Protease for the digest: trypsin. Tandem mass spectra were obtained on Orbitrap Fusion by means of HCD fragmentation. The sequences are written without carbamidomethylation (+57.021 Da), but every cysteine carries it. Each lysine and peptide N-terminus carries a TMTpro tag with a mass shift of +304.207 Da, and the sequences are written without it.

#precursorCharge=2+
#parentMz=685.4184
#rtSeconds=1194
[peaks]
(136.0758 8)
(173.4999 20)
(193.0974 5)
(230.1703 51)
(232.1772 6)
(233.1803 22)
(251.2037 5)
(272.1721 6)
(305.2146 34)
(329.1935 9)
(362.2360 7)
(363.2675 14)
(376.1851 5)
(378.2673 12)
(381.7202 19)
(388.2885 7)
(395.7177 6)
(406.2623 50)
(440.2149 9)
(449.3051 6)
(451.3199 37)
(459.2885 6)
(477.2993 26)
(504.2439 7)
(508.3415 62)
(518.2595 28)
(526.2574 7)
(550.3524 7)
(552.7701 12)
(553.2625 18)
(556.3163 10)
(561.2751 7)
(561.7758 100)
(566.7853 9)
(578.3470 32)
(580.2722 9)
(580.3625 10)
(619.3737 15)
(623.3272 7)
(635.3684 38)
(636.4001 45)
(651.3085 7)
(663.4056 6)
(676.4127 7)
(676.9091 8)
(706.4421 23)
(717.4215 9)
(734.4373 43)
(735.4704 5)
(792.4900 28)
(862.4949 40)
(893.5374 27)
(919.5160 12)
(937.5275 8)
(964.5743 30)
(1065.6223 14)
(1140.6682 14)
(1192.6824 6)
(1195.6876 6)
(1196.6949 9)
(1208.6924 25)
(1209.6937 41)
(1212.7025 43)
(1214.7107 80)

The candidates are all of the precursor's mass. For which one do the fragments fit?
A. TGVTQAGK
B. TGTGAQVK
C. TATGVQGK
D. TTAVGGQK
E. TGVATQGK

It's C: TATGVQGK. Ion types: b and y; matched: 7 for A, 4 for B, 14 for C, 8 for D and 8 for E.

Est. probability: 0.99
Assigned peaks:
| m/z | ion |
|---|---|
| 305.2146 | intact tag |
| 378.2673 | a1 |
| 406.2623 | b1 |
| 449.3051 | a2 |
| 451.3199 | y1 |
| 459.2885 | b2-H2O |
| 477.2993 | b2 |
| 508.3415 | y2 |
| 550.3524 | a3 |
| 578.3470 | b3 |
| 619.3737 | y3-NH3 |
| 635.3684 | b4 |
| 636.4001 | y3 |
| 676.4127 | precursor-H2O^2 |
| 676.9091 | precursor-NH3^2 |
| 706.4421 | a5 |
| 734.4373 | b5 |
| 735.4704 | y4 |
| 792.4900 | y5 |
| 862.4949 | b6 |
| 893.5374 | y6 |
| 919.5160 | b7 |
| 964.5743 | y7 |